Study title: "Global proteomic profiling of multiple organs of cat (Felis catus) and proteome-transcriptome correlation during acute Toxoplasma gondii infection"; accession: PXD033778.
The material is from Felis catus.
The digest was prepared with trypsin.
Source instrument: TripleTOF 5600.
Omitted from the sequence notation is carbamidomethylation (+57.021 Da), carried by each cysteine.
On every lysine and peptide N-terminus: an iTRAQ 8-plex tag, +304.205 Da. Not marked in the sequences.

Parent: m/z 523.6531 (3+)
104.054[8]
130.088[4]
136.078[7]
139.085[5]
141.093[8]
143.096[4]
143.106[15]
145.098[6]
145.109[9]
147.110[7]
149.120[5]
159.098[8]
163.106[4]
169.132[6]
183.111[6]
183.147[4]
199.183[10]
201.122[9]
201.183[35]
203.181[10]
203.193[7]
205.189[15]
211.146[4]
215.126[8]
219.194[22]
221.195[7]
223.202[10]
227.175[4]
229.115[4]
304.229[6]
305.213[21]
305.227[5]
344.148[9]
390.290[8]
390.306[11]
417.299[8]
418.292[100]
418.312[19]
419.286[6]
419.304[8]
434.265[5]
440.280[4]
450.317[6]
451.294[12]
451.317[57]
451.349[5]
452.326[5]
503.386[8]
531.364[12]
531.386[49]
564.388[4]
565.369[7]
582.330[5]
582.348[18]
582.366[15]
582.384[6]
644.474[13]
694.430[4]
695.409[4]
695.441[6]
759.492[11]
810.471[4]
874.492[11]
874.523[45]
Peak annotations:
451.317 y1 +K
582.366 y2 +M
695.441 y3 +L
810.471 y4 +D
418.292 b1 +I
531.386 b2 +L
644.474 b3 +L
759.492 b4 +D
874.523 b5 +D
390.306 a1
503.386 a2
199.183 int. LL-CO
227.175 int. LL
344.148 int. LDD
104.054 Imm-M
305.213 tag ion
Sequence: ILLDDLMK, probability 99%
PTMs: only the fixed ones; Share of listed intensity explained: 48%; Bond coverage: 7 of 7; Protein match: non-specific serine/threonine protein kinase (LRRK2, A0ABI7Z8W9); Protein's organism: Felis catus; Order not shown by the fragments: none